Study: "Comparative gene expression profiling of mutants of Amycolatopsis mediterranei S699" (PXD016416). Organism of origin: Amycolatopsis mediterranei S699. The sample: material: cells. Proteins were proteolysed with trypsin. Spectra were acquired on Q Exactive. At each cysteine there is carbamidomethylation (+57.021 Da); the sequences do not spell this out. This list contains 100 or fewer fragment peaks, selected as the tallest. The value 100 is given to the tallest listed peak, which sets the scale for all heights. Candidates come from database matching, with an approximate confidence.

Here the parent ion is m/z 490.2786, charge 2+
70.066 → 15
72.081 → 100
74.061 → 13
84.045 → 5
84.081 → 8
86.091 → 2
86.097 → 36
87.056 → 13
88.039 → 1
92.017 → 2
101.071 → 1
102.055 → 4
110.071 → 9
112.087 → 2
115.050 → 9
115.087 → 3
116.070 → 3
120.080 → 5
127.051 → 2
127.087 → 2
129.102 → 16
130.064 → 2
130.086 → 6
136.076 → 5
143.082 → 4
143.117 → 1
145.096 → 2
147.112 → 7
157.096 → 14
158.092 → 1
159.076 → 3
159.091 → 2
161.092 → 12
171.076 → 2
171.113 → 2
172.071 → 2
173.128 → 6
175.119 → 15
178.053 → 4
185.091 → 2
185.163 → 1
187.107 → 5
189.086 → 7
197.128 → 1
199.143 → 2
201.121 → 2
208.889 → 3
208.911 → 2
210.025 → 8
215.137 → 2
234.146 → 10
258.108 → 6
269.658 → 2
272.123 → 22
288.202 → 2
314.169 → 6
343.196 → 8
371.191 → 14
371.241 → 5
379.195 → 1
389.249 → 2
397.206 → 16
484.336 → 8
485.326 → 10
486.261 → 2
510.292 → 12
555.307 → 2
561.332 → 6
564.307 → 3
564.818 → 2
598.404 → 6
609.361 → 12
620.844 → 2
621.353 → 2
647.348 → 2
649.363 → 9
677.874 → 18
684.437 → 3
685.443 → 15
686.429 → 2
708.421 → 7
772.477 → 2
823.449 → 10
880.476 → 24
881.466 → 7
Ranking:
* VGDVVIYSK [99%]
Modified residues: none
Chemical formula: C45H74N10O14
Bonds covered: 8 of 8
Protein: Co-chaperonin GroES (groES, A0A9R0U660)
Taxon: Amycolatopsis mediterranei
Residues whose order the peaks leave open: none
Assigned peaks: y1 +K = 147.112, y2 +S = 234.146, y3 +Y = 397.206, y4 +I = 510.292, y5 +V = 609.361, y6 +V = 708.421, y7 +D = 823.449, y8 +G = 880.476, b2 +VG = 157.096, b3 +D = 272.123, b4 +V = 371.191, y1-17 = 130.086, y3-18 = 379.195, a2 = 129.102, a4 = 343.196, VV internal = 199.143, DVV internal = 314.169, imm. V = 72.081, imm. K-17 = 84.081, imm. L/I = 86.097, imm. D = 88.039, imm. Y = 136.076